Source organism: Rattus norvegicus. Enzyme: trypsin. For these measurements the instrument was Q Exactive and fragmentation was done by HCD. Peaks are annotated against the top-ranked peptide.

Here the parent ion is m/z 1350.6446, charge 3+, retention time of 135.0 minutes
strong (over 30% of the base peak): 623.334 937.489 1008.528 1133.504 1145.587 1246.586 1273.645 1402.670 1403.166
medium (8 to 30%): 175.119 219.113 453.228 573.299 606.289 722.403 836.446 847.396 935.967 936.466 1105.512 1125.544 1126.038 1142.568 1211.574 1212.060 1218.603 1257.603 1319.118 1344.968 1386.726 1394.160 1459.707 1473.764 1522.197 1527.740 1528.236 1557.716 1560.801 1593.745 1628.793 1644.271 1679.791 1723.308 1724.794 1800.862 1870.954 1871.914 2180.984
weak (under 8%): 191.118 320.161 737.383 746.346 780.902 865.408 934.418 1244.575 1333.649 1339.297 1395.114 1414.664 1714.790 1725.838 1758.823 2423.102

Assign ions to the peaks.
175.12 y1, 191.12 a2, 219.11 b2, 320.16 b3, 453.23 y3, 573.30 y10 2+, 606.29 b6, 623.33 y5, 722.40 y6, 737.38 y13 2+, 746.35 b8-H2O, 780.90 y14 2+, 836.45 y7, 847.40 b9-H2O, 865.41 b9, 935.97 y16 2+, 936.47 y16 2+ isotope, 937.49 y8, 1008.53 y9, 1105.51 a11, 1125.54 y19 2+, 1126.04 y19 2+ isotope, 1133.50 b11, 1145.59 y10, 1211.57 y21 2+, 1246.59 b12, 1273.65 y11, 1344.97 precursor-NH3 3+, 1386.73 y12, 1394.16 y25-NH3 2+, 1402.67 y25 2+, 1403.17 y25 2+ isotope, 1414.66 b14, 1473.76 y13, 1527.74 y27 2+, 1528.24 y27 2+ isotope, 1560.80 y14, 1628.79 b16, 1800.86 b18

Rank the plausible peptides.
AFTSQASATMHLPATIGDYTDFYSSLQHATNVGIMFR
Certainty: 0.99
Alternatives: -

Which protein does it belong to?
Fumarylacetoacetase (Fah, P25093), residues 106 to 142.

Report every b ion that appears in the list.
b2, b3, b6, b9, b11, b12, b14, b16 and b18.

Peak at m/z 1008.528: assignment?
That peak, m/z 1008.528, is y9: the last 9 residues (ATNVGIMFR), charge 1+.

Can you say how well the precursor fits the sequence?
The expected m/z is 1350.6435, making the error +0.8 ppm.